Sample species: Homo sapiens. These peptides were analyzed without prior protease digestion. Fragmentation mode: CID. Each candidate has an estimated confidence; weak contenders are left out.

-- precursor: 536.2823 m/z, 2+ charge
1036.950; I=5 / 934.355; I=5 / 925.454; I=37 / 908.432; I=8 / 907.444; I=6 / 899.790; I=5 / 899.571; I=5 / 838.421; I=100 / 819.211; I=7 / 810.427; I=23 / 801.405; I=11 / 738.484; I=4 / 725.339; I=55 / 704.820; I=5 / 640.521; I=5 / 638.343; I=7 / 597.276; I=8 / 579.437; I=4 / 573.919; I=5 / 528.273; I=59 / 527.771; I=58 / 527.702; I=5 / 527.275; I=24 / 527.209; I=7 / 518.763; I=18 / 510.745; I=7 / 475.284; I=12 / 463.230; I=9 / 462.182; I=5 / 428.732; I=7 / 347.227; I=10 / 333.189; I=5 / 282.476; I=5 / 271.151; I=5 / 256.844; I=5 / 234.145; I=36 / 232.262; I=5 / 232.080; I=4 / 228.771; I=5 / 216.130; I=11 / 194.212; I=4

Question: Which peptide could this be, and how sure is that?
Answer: NRYYGAISK, firm, 99%

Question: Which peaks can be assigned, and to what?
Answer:
ion	m/z
y2+ +SK	234.145
y3+ +I	347.227
y5+ +GA	475.284
y6+ +Y	638.343
y7+ +Y	801.405
b2+ +NR	271.151
b4+ +YY	597.276
b6+ +GA	725.339
b7+ +I	838.421
b8+ +S	925.454
b8++	463.230
y2-H2O+	216.130
b8-H2O+	907.444
b8-NH3+	908.432
a7+	810.427
parent-H2O++	527.275
parent-NH3++	527.771
parent-NH3++ 13C	528.273

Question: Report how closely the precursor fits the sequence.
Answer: Error -0.8 ppm vs. calculated m/z 536.2827.

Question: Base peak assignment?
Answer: The peak at m/z 838.421 is assigned to b7+, which represents the first 7 residues (NRYYGAI), charge 1+.

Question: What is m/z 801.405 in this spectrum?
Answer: The ion y7+ accounts for m/z 801.405: the last 7 residues (YYGAISK), charge 1+.